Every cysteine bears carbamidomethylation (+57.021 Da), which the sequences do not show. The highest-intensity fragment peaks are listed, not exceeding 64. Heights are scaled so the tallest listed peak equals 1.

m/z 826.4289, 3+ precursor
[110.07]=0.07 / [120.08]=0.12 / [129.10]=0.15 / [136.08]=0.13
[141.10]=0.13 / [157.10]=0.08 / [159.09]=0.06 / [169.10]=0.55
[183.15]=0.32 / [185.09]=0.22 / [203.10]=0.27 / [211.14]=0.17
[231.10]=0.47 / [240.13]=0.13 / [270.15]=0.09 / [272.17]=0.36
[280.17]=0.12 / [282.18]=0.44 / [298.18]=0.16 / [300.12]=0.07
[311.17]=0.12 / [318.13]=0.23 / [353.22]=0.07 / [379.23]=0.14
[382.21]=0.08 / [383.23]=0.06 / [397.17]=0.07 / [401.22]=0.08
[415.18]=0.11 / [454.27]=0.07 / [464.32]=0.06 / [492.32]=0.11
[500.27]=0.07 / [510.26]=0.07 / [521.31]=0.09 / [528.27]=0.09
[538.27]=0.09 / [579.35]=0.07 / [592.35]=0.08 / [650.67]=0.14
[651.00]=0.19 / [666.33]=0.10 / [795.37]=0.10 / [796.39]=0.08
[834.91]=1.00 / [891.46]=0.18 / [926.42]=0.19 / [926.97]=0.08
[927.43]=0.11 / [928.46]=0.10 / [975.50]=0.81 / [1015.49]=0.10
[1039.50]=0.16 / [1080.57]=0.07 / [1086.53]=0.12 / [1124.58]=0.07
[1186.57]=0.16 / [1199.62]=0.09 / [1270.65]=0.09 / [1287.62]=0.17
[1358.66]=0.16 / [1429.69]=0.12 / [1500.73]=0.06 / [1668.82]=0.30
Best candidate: TESPLPALPAAAATFLMEQHEPR [99%]
Formula: C110H173N29O34S
Theoretical neutral mass: 2476.2420 Da
Mass error: +9.2 ppm
Share of listed intensity explained: 82%
Cleavages seen: 19 of 22
Residues whose order the peaks leave open: T1-E2, P9-A10, P22-R23
Peak identities: 834.91 -> y15^2, 975.50 -> y18^2, 169.10 -> internal PA, 231.10 -> b2, 282.18 -> internal LPA, 272.17 -> y2, 183.15 -> internal PL-CO, 1668.82 -> y15, 203.10 -> a2, 318.13 -> b3, 185.09 -> internal SP, 926.42 -> y7, 891.46 -> y16^2, 211.14 -> internal PL, 1287.62 -> y10, 298.18 -> internal SPL, 1039.50 -> y8, 1186.57 -> y9, 1358.66 -> y11, 379.23 -> internal PLPA, 141.10 -> internal PA-CO, 240.13 -> internal PAA, 280.17 -> internal SPL-H2O, 120.08 -> Imm-F, 311.17 -> internal PAAA, 1429.69 -> y12, 415.18 -> b4, 492.32 -> internal PLPAL, 795.37 -> y6, 666.33 -> y5, 521.31 -> internal PALPAA, 538.27 -> y4, 528.27 -> b5, 926.97 -> y17^2, 401.22 -> y3, 157.10 -> internal SP-CO, 382.21 -> internal PAAAA, 300.12 -> b3-H2O, 510.26 -> b5-H2O, 500.27 -> a5, 1080.57 -> y20^2, 353.22 -> internal ALPA, 397.17 -> b4-H2O, 110.07 -> Imm-H, 1500.73 -> y13

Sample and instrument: The analysed material came from Homo sapiens. Fragmentation used: HCD.